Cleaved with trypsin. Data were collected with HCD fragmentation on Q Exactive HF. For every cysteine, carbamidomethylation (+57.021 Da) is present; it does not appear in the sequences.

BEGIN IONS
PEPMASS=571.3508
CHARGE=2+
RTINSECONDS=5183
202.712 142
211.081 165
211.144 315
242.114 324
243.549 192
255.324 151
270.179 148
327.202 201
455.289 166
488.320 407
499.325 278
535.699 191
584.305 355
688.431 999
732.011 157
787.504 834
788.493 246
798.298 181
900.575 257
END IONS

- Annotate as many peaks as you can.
  int PL at 211.144, b3 at 242.114, y4 at 488.320, y8++ at 499.325, y5 at 688.431, y6 at 787.504, y7 at 900.575

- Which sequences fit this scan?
  SGPLVK[+72.0211]SLLR [high, 90%]

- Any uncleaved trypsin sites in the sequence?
  None.

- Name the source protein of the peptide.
  Zinc finger and BTB domain-containing protein 21 (ZBTB21, Q9ULJ3), residues 332 to 341.